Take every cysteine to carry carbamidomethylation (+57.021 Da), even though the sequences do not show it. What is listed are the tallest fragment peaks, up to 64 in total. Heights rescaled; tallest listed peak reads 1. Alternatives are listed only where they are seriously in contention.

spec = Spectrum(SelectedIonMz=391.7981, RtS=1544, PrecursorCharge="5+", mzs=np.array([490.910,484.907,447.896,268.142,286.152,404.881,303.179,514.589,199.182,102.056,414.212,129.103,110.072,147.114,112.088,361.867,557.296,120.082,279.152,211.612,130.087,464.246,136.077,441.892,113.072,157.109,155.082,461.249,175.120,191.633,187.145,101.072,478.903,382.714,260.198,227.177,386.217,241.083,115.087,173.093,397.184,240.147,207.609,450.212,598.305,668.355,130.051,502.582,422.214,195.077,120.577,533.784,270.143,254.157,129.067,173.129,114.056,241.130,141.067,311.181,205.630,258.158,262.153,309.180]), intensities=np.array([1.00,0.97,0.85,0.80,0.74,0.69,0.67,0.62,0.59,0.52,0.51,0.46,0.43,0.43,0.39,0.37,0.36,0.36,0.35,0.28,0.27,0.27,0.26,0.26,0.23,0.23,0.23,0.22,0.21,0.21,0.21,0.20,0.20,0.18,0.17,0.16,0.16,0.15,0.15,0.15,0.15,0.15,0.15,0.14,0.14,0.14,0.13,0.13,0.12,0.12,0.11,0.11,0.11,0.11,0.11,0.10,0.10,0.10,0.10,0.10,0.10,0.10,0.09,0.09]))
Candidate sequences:
1) REQAEEERYFRAQSR, very high
Mods: none
Elemental formula: C81H127N29O28
Calculated mass: 1953.9405 Da
Bond coverage: 12 of 14
Source protein: ATPase inhibitor, mitochondrial (ATP5IF1, Q9UII2)
Protein's organism: Homo sapiens
Residues the ladder does not order: R1-E2, A12-Q13
Annotated peaks: 101.072 imm Q | 102.056 imm E | 112.088 imm R-NH3 | 120.082 imm F | 136.077 imm Y | 157.109 y1-H2O | 175.120 y1 | 207.609 b3++ | 258.158 a2 | 262.153 y2 | 268.142 b2-H2O | 286.152 b2 | 309.180 y5++ | 361.867 y8+++ | 382.714 y6++ | 386.217 a3 | 397.184 b3-NH3 | 404.881 y9+++ | 414.212 b3 | 447.896 y10+++ | 461.249 y4 | 464.246 y7++ | 490.910 y11+++ | 514.589 y12+++ | 533.784 y8-NH3++ | 598.305 y9-NH3++

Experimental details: The sample was obtained from Homo sapiens. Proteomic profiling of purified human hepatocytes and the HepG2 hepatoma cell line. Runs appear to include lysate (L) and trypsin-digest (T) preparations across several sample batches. The sample: method: Q Exactive, LC-MS/MS. Enzyme: trypsin. Dissociation method: HCD.